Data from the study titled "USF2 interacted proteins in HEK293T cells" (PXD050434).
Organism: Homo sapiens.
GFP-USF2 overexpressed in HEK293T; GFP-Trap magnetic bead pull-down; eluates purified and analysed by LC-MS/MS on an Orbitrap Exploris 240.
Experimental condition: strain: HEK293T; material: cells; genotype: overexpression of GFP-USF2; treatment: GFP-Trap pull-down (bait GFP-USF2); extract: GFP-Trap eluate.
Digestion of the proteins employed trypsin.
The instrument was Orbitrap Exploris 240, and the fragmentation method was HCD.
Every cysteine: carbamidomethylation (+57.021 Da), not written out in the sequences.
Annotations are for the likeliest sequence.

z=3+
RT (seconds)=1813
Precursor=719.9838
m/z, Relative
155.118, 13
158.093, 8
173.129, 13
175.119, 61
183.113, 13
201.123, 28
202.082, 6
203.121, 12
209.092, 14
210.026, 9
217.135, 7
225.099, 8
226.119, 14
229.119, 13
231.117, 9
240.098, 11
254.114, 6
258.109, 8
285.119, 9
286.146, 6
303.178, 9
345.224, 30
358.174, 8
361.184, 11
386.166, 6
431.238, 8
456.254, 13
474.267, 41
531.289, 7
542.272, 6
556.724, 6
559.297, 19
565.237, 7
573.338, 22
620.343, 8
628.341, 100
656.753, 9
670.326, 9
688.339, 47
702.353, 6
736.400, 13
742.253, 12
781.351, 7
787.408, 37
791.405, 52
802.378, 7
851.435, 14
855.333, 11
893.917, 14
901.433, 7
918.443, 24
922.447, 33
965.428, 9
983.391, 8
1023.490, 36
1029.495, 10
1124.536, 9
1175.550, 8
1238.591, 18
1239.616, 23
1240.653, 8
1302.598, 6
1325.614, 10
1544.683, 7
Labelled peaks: y1+ = 175.119, y5+ = 688.339, y6+ = 787.408, a2+ = 201.123, y7+ = 918.443, y4+ = 559.297, b2+ = 229.119, b7+ = 742.253, b8+ = 855.333, y5-H2O+ = 670.326, y2+ = 303.178, b9+ = 983.391, y1-NH3+ = 158.093, y9+ = 1175.550, y3+ = 431.238, internal QEQ = 386.166, y4-NH3+ = 542.272
Top hit: LDGESSELQEQMVEQQQR, carrying an aluminium ion in place of three protons (+23.958 Da) at an undetermined site (probable)
Source protein: Myosin-14 (MYH14, Q7Z406)
Position in protein: 1077-1094
Protein's organism: Homo sapiens